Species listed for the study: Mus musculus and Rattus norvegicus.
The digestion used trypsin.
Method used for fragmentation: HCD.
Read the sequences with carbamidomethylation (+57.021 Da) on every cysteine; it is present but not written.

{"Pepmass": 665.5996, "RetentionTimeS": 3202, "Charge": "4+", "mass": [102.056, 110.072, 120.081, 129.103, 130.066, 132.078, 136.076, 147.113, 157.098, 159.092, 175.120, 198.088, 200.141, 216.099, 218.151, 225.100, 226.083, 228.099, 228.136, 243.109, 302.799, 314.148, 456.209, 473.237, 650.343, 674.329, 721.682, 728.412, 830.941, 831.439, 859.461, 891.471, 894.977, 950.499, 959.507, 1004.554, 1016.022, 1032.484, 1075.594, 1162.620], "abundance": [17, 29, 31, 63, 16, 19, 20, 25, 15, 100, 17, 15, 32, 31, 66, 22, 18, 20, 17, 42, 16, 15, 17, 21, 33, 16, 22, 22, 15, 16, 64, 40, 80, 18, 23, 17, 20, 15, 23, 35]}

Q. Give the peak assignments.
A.
110.07	immonium H
120.08	immonium F
129.10	y1-H2O
136.08	immonium Y
147.11	y1
157.10	GV internal
198.09	TN-H2O internal
200.14	y2-H2O
216.10	TN internal
218.15	y2
225.10	HS internal
228.10	b3-H2O
228.14	NL internal
243.11	NQ internal
314.15	NQA internal
456.21	b5-NH3
473.24	b5
650.34	y12 2+
728.41	y7
830.94	y15 2+
831.44	y15 2+ M+1
859.46	y16 2+
891.47	y8
894.98	y17 2+
950.50	y18-NH3 2+
1004.55	y9
1016.02	y19 2+
1075.59	y10
1162.62	y11

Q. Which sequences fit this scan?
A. GSTNLGVNQAGFTLHSAIYAARPDAK [99%]

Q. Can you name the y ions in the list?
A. y1, y2, y7, y8, y9, y10, y11, y12, y15, y16, y17 and y19.